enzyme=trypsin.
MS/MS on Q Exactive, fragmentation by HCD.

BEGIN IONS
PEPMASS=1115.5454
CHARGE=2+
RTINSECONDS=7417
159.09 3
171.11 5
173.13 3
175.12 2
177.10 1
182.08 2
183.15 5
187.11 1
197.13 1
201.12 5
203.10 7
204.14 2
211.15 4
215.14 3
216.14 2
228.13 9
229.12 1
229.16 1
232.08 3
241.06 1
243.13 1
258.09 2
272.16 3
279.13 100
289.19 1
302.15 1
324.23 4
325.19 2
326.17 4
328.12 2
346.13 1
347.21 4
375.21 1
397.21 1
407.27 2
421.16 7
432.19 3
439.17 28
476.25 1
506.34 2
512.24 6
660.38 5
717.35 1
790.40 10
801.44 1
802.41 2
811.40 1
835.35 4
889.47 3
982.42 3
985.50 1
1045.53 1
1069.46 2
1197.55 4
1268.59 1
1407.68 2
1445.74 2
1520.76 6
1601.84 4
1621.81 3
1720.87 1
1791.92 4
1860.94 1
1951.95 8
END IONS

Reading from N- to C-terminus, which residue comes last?
The residue is tyrosine (Y).

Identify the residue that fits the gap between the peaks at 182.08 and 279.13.
gap=97.05; residue=proline (P); residue mass=97.05

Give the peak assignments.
{"182.08": "y1", "279.13": "y2", "439.17": "y3", "171.11": "b2", "228.13": "b3", "375.21": "b4", "476.25": "b5", "835.35": "b8", "982.42": "b9", "1069.46": "b10", "1197.55": "b11", "1407.68": "b13", "1520.76": "b14", "1621.81": "b15", "811.40": "b15^2", "1720.87": "b16", "1791.92": "b17", "1951.95": "b18", "421.16": "y3-18", "802.41": "b15-18^2", "347.21": "a4", "173.13": "int(TV-28)", "183.15": "int(PI-28)", "197.13": "int(IT-18)", "201.12": "int(TV)", "211.15": "int(PI)", "215.14": "int(IT)", "216.14": "int(SK)", "232.08": "int(AC[Carbamidomethyl])", "258.09": "int(C[Carbamidomethyl]P)", "272.16": "int(TVA)", "324.23": "int(PII)", "328.12": "int(TDE-18)", "346.13": "int(TDE)", "432.19": "int(TVAC[Carbamidomethyl])"}

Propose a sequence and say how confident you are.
{"AVGFTDEDFSKPIITVAC[Carbamidomethyl]PY": "99%"}

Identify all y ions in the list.
y1, y2 and y3.